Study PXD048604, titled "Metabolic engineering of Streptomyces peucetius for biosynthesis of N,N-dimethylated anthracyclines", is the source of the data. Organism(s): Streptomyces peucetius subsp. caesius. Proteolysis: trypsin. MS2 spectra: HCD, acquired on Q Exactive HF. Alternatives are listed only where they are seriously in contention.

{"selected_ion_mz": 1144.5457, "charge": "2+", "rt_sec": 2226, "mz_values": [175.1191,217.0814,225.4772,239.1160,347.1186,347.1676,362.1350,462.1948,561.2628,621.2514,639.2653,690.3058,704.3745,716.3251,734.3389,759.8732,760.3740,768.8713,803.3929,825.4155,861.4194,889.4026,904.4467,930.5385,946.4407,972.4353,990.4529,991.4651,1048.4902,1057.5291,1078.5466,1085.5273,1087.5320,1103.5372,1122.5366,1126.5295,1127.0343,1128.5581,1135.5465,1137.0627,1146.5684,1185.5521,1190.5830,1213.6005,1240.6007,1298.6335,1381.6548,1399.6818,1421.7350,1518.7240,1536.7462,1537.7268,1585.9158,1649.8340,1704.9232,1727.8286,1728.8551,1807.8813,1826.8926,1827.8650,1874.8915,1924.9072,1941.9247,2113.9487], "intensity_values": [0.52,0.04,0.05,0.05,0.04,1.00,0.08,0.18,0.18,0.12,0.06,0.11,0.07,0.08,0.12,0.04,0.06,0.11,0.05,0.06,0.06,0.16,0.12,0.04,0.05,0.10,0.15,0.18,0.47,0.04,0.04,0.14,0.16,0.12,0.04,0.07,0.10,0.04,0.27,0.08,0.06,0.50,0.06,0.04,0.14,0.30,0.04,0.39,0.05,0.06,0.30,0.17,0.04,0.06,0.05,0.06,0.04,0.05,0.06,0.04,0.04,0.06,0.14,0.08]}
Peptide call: DTYTGTLHTLHGSTIEVDGDR (0.99)
Chemical formula: C96H150N28O37 | Calculated monoisotopic mass: 2287.0717 Da | Mass error: +2.3 ppm | Share of listed intensity explained: 80% | Cleavages seen: 16 of 20 | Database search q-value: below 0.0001 | Measured neutral mass: 2287.077 Da | Residues the ladder does not order: D1-T2, Y3-T4, G5-T6, G19-D20
Fragment matches:
mz,ion
175.1191,y1
347.1676,y3
462.1948,y4
561.2628,y5
690.3058,y6
803.3929,y7
904.4467,y8
991.4651,y9
1048.4902,y10
1185.5521,y11
1298.6335,y12
1399.6818,y13
1536.7462,y14
768.8713,y14 2+
1649.8340,y15
825.4155,y15 2+
1807.8813,y17
217.0814,b2
639.2653,b6
889.4026,b8
990.4529,b9
1103.5372,b10
1240.6007,b11
1727.8286,b16
1826.8926,b17
1941.9247,b18
2113.9487,b20
1381.6548,y13-H2O
1518.7240,y14-H2O
759.8732,y14-H2O 2+
362.1350,b3-H2O
621.2514,b6-H2O
734.3389,b7-H2O
972.4353,b9-H2O
1085.5273,b10-H2O
1135.5465,prec-H2O 2+
239.1160,int(HT)
760.3740,y14-H2O 2+ iso1